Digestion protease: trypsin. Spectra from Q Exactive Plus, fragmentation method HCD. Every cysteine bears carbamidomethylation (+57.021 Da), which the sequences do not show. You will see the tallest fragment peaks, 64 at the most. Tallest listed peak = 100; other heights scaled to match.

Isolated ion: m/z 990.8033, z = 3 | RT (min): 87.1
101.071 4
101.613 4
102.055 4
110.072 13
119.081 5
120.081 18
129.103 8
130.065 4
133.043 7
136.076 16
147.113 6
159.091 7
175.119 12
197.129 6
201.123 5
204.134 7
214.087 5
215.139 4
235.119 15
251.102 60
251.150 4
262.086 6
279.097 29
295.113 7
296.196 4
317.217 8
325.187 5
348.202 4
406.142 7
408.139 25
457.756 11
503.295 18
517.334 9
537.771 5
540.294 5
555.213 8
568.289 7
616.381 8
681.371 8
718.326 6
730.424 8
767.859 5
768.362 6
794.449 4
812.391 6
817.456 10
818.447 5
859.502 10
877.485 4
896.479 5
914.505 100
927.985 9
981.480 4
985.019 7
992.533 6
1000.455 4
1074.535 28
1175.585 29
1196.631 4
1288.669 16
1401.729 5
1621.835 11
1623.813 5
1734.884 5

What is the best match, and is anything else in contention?
DYEFM(ox)WNPHLGYILTCPSNLGTGLR
Confidence: confident

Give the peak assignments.
102.055 is immonium E, 110.072 is immonium H, 120.081 is immonium F, 133.043 is immonium C(cam), 136.076 is immonium Y, 159.091 is immonium W, 175.119 is y1, 197.129 is internal LT-18, 215.139 is internal LT, 235.119 is internal PH, 251.102 is a2, 251.150 is internal HL, 262.086 is internal TC, 279.097 is b2, 295.113 is internal FM(ox), 348.202 is internal PHL, 408.139 is b3, 457.756 is y9^2, 503.295 is y5, 537.771 is y10^2, 555.213 is b4, 568.289 is internal PHLGY, 616.381 is y6, 681.371 is internal PHLGYI, 730.424 is y7, 817.456 is y8, 914.505 is y9, 927.985 is y17-17^2, 985.019 is y18^2, 1074.535 is y10, 1175.585 is y11, 1288.669 is y12, 1621.835 is y15

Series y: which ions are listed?
y1, y5, y6, y7, y8, y9, y10, y11, y12, y15 and y18.